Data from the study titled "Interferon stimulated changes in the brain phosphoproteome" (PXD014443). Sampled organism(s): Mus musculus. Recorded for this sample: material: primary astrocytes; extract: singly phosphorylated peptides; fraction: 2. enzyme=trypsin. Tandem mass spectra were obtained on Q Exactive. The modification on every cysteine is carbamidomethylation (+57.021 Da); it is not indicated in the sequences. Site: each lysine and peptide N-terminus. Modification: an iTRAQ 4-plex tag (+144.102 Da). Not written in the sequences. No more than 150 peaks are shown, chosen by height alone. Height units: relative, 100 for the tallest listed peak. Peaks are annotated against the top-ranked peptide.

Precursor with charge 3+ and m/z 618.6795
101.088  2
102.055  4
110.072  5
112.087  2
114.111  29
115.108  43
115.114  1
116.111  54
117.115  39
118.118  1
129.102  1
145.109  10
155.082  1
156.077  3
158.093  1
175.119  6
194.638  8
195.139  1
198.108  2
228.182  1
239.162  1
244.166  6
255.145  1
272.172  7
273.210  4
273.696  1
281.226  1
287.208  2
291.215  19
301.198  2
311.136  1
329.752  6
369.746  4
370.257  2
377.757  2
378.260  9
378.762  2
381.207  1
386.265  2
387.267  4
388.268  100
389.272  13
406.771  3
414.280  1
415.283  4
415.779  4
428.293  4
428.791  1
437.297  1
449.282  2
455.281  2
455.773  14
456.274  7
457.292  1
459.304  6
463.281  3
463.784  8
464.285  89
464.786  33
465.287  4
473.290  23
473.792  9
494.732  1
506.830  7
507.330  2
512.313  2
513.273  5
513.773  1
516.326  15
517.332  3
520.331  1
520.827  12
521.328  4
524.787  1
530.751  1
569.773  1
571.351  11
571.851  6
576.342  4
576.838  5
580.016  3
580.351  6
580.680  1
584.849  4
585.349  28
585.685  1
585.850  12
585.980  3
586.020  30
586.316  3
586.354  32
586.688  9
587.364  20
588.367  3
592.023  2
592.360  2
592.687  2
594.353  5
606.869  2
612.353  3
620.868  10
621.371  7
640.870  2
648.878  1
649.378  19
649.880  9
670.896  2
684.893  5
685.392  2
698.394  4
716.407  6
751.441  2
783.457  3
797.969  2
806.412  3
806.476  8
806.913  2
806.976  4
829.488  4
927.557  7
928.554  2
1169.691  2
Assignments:
mz,ion
388.268,y2
464.285,b6-H3PO4++
116.111,reporter
115.108,reporter
117.115,reporter
464.786,b6-H3PO4++ iso1
586.354,precursor-H3PO4+++ iso1
586.020,precursor-H3PO4+++
114.111,reporter
585.349,b8-H3PO4++
649.378,b10-H3PO4++
291.215,y1
516.326,y4
389.272,y2 iso1
585.850,b8-H3PO4++ iso1
520.827,b7-H3PO4++
620.868,b9-H3PO4++
145.109,tag ion
378.260,b4-H3PO4++
649.880,b10-H3PO4++ iso1
586.688,precursor-H3PO4+++ iso2
194.638,y2++
927.557,b6-H3PO4
621.371,b9-H3PO4++ iso1
716.407,y6
459.304,y3
513.273,b6++
684.893,b11-H3PO4++
829.488,y7
521.328,b7-H3PO4++ iso1
102.055,E immonium
465.287,b6-H3PO4++ iso2
698.394,y6-H2O
406.771,b5-H3PO4++
517.332,y4 iso1
287.208,b2++
685.392,b11-H3PO4++ iso1
378.762,b4-H3PO4++ iso1
370.257,y2-H2O
1169.691,b8-H3PO4
928.554,b6-H3PO4 iso1
112.087,R-NH3 immonium
513.773,b6++ iso1
115.114,reporter
195.139,y2++ iso1
118.118,reporter iso1
Peptide call: RKLS[Phospho]GDLEAGAPK
Est. probability: 0.99
Alternatives: n/a
Calculated monoisotopic mass: 1853.0137 Da; Error: +1.6 ppm; Matched intensity: 71%; Cleavages seen: 7 of 12; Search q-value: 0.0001; Measured neutral mass: 1853.017 Da; Residues whose order the peaks leave open: R1-K2, L3-D6, E8-A9